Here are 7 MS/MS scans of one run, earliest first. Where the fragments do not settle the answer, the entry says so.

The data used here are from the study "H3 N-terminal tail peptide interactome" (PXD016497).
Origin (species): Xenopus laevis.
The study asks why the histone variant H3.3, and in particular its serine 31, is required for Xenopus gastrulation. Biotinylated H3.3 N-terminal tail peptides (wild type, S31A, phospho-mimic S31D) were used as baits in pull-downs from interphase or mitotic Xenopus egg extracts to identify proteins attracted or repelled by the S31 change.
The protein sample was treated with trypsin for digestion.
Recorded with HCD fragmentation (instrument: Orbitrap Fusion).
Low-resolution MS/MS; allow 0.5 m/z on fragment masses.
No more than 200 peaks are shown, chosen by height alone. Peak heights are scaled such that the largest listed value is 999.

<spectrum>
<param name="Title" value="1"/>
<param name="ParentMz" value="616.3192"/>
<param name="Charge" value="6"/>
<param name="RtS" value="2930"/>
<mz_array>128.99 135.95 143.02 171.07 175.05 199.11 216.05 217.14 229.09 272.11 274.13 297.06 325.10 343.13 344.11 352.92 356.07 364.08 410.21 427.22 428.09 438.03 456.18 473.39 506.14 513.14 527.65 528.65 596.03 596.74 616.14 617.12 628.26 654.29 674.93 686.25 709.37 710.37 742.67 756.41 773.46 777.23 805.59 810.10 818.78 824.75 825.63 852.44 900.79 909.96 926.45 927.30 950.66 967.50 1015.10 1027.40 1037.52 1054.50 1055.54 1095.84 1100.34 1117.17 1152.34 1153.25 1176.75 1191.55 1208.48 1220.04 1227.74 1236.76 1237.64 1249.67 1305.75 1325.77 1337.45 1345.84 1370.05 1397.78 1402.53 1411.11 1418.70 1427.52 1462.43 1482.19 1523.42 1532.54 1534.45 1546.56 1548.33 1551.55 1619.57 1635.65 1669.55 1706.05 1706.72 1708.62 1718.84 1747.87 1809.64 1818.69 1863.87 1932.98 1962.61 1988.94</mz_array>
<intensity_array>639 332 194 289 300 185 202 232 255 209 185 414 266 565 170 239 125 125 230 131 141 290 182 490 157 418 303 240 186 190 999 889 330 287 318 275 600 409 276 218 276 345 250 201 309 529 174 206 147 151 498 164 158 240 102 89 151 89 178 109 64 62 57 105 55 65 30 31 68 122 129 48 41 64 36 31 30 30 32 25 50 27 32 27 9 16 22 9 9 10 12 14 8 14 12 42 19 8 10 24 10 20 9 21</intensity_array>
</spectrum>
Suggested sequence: LGNGLLSGEYSKPALEKDNDTAPEHKGLQDGIAPR at M+2
P(correct): 0.95
PTMs: none | Explained intensity: 35% | Backbone bonds with an ion: 17 of 34 | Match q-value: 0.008
Annotation:
  135.95 Y immonium
  143.02 a(2)
  171.07 b(2)
  175.05 y(1)
  272.11 y(2)
  325.10 b(4)-NH3 or y(3)-H2O
  343.13 y(3)
  427.22 a(5)
  456.18 y(4)
  513.14 y(5)
  596.74 y(11)^2
  628.26 y(6)
  709.37 y(13)^2
  756.41 y(7)
  824.75 y(23)^3
  909.96 y(17)^2
  926.45 y(9)
  927.30 y(9) 13C
  967.50 y(18)^2
  1037.52 y(10)-NH3
  1054.50 y(10)
  1095.84 y(20)^2
  1152.34 y(21)^2
  1191.55 y(11)
  1227.74 y(23)-H2O^2
  1236.76 y(23)^2
  1402.53 b(27)-H2O^2
  1532.54 b(29)^2

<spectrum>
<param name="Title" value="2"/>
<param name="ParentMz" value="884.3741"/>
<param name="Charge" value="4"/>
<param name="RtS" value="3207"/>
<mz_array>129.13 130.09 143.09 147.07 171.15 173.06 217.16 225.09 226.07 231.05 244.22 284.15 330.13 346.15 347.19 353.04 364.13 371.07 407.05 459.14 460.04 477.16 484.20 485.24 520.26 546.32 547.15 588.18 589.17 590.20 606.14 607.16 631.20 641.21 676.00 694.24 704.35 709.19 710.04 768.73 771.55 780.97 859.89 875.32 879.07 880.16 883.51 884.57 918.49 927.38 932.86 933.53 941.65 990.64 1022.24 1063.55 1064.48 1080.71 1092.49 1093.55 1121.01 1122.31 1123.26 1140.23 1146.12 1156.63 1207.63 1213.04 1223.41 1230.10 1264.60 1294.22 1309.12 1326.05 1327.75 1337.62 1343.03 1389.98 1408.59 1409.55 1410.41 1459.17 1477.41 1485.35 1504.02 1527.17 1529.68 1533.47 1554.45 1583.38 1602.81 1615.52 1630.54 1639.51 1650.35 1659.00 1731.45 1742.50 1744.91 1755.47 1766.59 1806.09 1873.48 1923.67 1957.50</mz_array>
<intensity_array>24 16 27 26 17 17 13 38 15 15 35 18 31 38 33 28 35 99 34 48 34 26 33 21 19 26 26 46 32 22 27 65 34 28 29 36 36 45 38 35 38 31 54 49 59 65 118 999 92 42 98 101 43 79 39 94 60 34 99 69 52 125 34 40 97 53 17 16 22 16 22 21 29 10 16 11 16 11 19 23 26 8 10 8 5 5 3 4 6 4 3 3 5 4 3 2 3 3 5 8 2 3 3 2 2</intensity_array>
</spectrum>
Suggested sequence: unassigned

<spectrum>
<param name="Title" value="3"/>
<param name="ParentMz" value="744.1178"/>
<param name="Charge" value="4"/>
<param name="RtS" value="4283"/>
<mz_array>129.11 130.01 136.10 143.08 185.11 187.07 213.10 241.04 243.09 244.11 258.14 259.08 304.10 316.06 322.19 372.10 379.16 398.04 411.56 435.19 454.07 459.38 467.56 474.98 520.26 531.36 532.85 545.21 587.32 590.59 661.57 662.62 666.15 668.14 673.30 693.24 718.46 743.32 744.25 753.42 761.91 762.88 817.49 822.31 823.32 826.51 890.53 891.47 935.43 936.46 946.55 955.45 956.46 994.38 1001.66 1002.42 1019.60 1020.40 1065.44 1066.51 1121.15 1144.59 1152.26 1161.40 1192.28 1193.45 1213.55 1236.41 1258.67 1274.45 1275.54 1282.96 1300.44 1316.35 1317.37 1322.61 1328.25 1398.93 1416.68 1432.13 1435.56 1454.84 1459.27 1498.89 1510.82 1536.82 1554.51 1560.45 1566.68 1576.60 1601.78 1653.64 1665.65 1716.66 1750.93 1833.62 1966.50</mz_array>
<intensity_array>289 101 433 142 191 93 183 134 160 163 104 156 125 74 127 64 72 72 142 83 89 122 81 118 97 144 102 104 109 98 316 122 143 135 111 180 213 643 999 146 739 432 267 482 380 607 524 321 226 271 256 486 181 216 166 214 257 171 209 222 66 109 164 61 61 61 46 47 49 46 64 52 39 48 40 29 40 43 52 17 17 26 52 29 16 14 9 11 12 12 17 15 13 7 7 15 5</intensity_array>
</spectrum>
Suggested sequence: IAHLEEELEEEQSNMELLNDRFRK at M+1
P(correct): 0.98
PTMs: none | Explained intensity: 32% | Backbone bonds with an ion: 13 of 23 | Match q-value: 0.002 | Source protein: Myosin, heavy chain 10, Non-muscle S homeolog isoform X1 (myh10.S, A0A1L8EN71) | Residues: 1754-1777 | Organism: Xenopus laevis
Annotation:
  129.11 y(1)-H2O
  185.11 b(2)
  304.10 b(3)-H2O or y(4)^2
  322.19 b(3)
  411.56 b(7)^2
  435.19 b(4)
  474.98 y(7)^2
  531.36 y(8)^2
  532.85 b(9)^2
  661.57 y(10)^2 or b(11)^2
  693.24 b(6)
  718.46 y(11)^2
  761.91 y(12)^2
  822.31 b(7)
  890.53 y(14)^2
  935.43 b(8)
  955.45 y(15)^2
  1019.60 y(16)^2
  1193.45 b(10)
  1322.61 b(11)
  1435.56 y(11)

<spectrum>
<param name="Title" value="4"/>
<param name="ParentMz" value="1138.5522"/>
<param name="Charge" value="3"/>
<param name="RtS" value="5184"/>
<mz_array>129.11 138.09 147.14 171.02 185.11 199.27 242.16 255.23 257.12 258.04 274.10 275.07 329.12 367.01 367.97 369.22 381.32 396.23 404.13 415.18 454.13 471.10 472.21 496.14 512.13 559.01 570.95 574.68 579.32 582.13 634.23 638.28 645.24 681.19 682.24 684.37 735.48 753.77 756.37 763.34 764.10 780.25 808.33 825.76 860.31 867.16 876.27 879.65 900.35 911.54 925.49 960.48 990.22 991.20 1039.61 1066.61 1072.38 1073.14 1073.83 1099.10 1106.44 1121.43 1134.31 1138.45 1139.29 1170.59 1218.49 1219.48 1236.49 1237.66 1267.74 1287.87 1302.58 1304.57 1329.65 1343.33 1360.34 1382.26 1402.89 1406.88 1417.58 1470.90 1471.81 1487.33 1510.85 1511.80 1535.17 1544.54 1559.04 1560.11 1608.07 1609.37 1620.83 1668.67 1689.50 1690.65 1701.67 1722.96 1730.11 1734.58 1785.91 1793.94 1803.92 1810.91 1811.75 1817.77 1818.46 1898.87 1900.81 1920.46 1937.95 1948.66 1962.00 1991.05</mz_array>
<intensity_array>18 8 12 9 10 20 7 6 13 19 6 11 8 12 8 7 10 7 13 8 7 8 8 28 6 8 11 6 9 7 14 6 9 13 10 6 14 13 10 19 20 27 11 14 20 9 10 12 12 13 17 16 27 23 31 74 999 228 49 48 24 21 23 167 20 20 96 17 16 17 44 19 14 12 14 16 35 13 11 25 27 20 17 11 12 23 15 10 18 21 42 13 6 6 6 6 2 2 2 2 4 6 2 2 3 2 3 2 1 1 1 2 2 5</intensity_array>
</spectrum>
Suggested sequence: VVPPSVDNAVPSERFEGPAVEMSPWTTEEQK at M+1
P(correct): 0.90
PTMs: none | Explained intensity: 42% | Backbone bonds with an ion: 4 of 30 | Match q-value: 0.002 | Source protein: DnaJ homolog subfamily C member 2 (dnajc2.S, A0A974HRH8) | Residues: 529-559 | Organism: Xenopus laevis
Annotation:
  199.27 b(2)
  1072.38 y(29)^3
  1218.49 y(10)-H2O or y(21)^2
  1267.74 y(22)^2
  1360.34 y(24)^2
  1417.58 y(25)^2
  1608.07 y(29)^2

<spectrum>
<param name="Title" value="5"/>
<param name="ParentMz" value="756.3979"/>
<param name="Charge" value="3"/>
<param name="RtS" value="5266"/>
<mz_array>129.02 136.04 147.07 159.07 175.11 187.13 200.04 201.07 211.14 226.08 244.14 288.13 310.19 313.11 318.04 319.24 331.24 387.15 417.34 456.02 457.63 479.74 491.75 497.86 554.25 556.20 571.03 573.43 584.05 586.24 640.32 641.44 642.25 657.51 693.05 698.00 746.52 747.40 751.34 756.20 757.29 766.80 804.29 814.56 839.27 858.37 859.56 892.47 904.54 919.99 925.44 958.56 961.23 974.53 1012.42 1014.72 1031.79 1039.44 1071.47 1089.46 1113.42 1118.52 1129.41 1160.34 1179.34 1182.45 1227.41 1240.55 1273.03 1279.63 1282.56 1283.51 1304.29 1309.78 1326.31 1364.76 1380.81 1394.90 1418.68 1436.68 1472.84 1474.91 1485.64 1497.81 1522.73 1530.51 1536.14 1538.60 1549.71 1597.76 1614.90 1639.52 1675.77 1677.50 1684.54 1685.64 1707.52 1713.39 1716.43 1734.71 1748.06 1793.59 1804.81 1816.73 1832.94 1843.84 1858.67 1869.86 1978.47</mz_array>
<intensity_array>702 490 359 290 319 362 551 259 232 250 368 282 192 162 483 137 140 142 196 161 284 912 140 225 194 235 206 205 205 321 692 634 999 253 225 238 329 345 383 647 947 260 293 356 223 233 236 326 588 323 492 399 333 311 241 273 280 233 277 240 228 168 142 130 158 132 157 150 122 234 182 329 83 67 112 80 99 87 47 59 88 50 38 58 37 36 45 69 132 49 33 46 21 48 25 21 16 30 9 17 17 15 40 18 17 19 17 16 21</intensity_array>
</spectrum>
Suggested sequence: M[Oxidation]GLVDQLVDPLGPGLKSPEER at M+1
P(correct): 0.99
PTMs: oxidation on M1 | Explained intensity: 24% | Backbone bonds with an ion: 11 of 20 | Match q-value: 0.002
Annotation:
  175.11 y(1)
  187.13 b(2)-H2O
  318.04 b(3)
  387.15 b(7)^2
  417.34 b(4)
  640.32 y(12)^2
  642.25 b(6)-H2O
  698.00 y(13)^2
  747.40 y(14)^2
  804.29 y(15)^2
  858.37 y(7)
  925.44 y(17)^2
  1012.42 y(9)
  1031.79 y(19)^2
  1182.45 y(11)
  1279.63 y(12)
  1394.90 y(13)

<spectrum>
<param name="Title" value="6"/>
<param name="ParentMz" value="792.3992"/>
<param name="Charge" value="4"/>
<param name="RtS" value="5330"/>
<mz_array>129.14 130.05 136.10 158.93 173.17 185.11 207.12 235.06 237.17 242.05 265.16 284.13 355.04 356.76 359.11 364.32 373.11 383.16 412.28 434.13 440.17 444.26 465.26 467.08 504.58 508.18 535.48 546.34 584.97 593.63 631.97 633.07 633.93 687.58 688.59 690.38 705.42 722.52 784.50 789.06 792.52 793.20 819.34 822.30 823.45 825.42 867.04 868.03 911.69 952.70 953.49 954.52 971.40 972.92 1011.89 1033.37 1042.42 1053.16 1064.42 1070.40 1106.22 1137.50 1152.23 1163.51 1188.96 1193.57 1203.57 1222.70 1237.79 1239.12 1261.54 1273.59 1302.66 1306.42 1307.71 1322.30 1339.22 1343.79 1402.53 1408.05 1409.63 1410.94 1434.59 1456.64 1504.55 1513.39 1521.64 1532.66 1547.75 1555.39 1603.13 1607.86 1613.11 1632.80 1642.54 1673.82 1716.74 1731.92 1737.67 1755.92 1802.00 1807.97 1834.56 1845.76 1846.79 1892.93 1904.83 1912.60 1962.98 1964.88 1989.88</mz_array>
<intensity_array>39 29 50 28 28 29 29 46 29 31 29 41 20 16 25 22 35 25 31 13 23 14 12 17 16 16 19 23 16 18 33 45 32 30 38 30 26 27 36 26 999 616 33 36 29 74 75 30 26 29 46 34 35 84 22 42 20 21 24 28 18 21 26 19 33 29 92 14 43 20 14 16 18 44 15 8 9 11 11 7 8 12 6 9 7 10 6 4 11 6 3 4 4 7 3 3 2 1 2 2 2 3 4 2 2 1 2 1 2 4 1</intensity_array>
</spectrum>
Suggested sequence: GTVTYVAPPGHYDTSDVVLELEFEGVKDK at M+1
P(correct): 0.98
PTMs: none | Explained intensity: 13% | Backbone bonds with an ion: 12 of 28 | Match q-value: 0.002 | Source protein: V-type proton ATPase catalytic subunit A (atp6v1a.L, Q4KLX0) | Residues: 174-202 | Organism: Xenopus laevis
Annotation:
  129.14 y(1)-H2O
  136.10 Y immonium
  158.93 b(2)
  359.11 b(4)
  546.34 y(5)
  822.30 y(7)
  825.42 y(22)^3
  1042.42 b(20)-H2O^2
  1064.42 y(9)
  1163.51 b(22)-H2O^2
  1188.96 y(21)^2
  1193.57 y(10)
  1237.79 y(22)^2
  1273.59 y(23)^2
  1306.42 y(11)
  1339.22 b(25)^2
  1504.55 y(27)^2
  1807.97 y(16)

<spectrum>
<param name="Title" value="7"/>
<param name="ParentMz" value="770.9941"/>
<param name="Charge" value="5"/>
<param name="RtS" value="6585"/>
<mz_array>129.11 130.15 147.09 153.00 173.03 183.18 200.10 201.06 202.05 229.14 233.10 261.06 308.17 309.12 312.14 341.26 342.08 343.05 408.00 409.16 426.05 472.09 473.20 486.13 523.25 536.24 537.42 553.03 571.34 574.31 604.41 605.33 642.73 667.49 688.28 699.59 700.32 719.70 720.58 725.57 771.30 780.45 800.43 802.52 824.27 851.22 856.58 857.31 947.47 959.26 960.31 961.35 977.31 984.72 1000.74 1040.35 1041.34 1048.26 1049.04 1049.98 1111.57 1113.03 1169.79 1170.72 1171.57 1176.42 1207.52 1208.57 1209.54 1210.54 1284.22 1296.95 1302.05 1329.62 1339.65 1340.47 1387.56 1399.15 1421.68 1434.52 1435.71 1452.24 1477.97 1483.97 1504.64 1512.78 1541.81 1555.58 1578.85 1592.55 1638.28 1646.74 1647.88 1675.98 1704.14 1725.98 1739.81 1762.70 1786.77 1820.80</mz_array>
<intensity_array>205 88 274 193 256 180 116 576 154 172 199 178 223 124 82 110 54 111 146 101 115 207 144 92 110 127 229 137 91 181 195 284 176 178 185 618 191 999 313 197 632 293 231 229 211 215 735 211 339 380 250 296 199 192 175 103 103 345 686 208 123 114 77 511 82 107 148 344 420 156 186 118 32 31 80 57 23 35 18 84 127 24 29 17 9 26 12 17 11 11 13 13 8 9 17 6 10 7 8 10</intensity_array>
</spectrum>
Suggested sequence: unassigned